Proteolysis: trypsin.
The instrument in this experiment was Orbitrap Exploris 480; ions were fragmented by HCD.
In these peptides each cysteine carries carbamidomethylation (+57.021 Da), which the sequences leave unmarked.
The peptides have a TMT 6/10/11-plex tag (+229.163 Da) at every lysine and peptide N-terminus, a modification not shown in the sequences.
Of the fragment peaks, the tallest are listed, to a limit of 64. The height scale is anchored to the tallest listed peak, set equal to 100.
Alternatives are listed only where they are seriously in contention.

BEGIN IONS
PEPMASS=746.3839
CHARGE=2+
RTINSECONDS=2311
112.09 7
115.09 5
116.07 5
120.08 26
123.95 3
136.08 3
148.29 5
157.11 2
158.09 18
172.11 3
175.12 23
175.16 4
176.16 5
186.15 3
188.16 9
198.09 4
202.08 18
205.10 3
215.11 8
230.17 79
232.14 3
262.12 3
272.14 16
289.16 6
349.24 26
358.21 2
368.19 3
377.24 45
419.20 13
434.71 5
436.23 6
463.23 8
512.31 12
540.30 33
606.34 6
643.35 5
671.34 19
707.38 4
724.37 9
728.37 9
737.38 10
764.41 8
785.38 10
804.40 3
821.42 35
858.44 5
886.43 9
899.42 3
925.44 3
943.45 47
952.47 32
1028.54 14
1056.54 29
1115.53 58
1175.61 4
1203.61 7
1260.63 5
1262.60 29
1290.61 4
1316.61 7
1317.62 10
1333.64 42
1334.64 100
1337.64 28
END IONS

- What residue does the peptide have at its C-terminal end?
  Arginine (R).

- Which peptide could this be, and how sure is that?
  FYMGGTGLFGGR
ID confidence: almost certain, 99%

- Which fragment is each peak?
  175.12 (y1), 232.14 (y2), 289.16 (y3), 436.23 (y4), 606.34 (y6), 707.38 (y7), 764.41 (y8), 821.42 (y9), 952.47 (y10), 1115.53 (y11), 377.24 (b1), 540.30 (b2), 671.34 (b3), 728.37 (b4), 785.38 (b5), 886.43 (b6), 943.45 (b7), 1056.54 (b8), 1203.61 (b9), 1260.63 (b10), 157.11 (y1-H2O), 158.09 (y1-NH3), 215.11 (y2-NH3), 272.14 (y3-NH3), 419.20 (y4-NH3), 804.40 (y9-NH3), 925.44 (b7-H2O), 349.24 (a1), 512.31 (a2), 643.35 (a3), 858.44 (a6), 1028.54 (a8), 1175.61 (a9), 737.38 (p-H2O++), 205.10 (internal FG), 262.12 (internal FGG), 112.09 (Imm-R-NH3), 120.08 (Imm-F), 136.08 (Imm-Y), 230.17 (intact tag)